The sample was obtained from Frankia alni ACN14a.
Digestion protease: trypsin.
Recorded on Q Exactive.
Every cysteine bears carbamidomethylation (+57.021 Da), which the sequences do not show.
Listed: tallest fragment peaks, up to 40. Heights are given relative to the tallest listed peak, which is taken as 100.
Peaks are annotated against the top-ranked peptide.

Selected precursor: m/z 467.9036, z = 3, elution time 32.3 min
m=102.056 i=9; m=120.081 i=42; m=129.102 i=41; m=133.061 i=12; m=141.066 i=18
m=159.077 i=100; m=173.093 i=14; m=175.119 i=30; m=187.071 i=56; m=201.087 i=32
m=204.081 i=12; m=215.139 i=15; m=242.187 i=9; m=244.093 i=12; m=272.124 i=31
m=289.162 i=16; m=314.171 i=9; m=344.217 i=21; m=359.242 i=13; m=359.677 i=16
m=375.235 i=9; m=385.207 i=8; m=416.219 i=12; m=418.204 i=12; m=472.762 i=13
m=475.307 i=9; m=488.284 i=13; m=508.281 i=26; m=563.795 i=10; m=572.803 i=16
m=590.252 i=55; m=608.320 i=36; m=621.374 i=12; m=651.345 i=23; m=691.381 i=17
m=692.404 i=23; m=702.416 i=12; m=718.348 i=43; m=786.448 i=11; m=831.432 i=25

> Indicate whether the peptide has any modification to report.
No, there is none to report.

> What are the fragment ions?
175.119 → y1 +R
289.162 → y2 +N
418.204 → y3 +E
590.252 → y5 +GD
718.348 → y6 +K
359.677 → y6++
831.432 → y7 +L
416.219 → y7++
472.762 → y8++ +L
508.281 → y9++ +A
572.803 → y10++ +E
608.320 → y11++ +A
187.071 → b2 +DA
563.795 → y10-H2O++
159.077 → a2
173.093 → AE-CO internal
201.087 → AE internal
242.187 → LK internal
244.093 → EN internal
272.124 → AAE internal
314.171 → EAL internal
385.207 → AEAL internal
102.056 → Imm-E

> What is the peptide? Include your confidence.
DAAEALLKGDENR (confidence 0.99)

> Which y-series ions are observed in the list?
y1, y2, y3, y5, y6, y7, y8, y9, y10 and y11.

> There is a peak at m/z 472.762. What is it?
The signal at m/z 472.762 is annotated y8++: the last 8 residues (LLKGDENR), charge 2+.

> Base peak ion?
m/z 159.077 is due to a2, that is, the first 2 residues (DA), charge 1+, minus CO.